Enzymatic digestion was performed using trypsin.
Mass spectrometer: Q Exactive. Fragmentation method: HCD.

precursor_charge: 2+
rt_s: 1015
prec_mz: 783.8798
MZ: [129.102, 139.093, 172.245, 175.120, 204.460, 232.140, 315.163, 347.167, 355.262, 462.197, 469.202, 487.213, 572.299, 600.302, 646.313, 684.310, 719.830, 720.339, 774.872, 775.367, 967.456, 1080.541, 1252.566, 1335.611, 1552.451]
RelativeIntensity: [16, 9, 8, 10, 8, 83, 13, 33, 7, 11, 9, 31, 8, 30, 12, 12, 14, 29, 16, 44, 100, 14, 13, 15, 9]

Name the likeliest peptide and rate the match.
KADGDLPSHAIDDGR - 99%

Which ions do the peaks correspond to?
175.120 = y(1); 232.140 = y(2); 347.167 = y(3); 462.197 = y(4); 646.313 = y(6); 967.456 = y(9); 1080.541 = y(10); 684.310 = y(13)++; 719.830 = y(14)++; 315.163 = b(3); 487.213 = b(5); 600.302 = b(6); 1335.611 = b(13); 469.202 = b(5)-H2O; 572.299 = a(6); 774.872 = precursor-H2O++; 775.367 = precursor-NH3++

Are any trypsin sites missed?
Missed cleavages: 1; C-terminal to K1.

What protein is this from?
Basement membrane-specific heparan sulfate proteoglycan core protein (PSYICH_LOCUS13547, A0A9P0D2X8), residues 2502 to 2516.

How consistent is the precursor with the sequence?
Calculated m/z 783.8790 implies an error of +1.1 ppm.